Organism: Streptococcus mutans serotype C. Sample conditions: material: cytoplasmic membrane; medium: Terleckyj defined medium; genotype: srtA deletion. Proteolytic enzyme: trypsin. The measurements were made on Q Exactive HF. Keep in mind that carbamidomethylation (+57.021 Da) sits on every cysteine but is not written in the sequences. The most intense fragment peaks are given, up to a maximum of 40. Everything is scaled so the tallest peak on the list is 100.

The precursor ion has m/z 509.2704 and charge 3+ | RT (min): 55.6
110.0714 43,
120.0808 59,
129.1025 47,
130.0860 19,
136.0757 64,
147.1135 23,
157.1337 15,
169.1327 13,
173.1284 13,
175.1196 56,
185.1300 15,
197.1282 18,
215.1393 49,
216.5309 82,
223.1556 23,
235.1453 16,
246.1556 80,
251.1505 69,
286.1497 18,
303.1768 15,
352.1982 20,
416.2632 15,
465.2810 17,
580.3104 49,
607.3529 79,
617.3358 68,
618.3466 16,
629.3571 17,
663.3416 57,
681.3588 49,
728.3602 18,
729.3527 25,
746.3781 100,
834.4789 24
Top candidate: HITLDTVENSLQR [0.99]
Mods: none; Theoretical neutral mass: 1524.7896 Da; Mass error: -0.2 ppm; Cleavages seen: 10 of 12; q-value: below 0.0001; Residues whose order the peaks leave open: H1-I2, N9-S10
Fragment matches:
110.0714 43 <imm(H)>,
120.0808 59 <unknown>,
129.1025 47 <unknown>,
130.0860 19 <unknown>,
136.0757 64 <unknown>,
147.1135 23 <unknown>,
157.1337 15 <unknown>,
169.1327 13 <unknown>,
173.1284 13 <unknown>,
175.1196 56 <y1>,
185.1300 15 <unknown>,
197.1282 18 <internal IT-H2O>,
215.1393 49 <internal IT>,
216.5309 82 <unknown>,
223.1556 23 <a2>,
235.1453 16 <unknown>,
246.1556 80 <unknown>,
251.1505 69 <b2>,
286.1497 18 <y2-NH3>,
303.1768 15 <y2>,
352.1982 20 <b3>,
416.2632 15 <y3>,
465.2810 17 <b4>,
580.3104 49 <b5>,
607.3529 79 <unknown>,
617.3358 68 <y5>,
618.3466 16 <unknown>,
629.3571 17 <unknown>,
663.3416 57 <b6-H2O>,
681.3588 49 <b6>,
728.3602 18 <y6-H2O>,
729.3527 25 <y6-NH3>,
746.3781 100 <y6>,
834.4789 24 <unknown>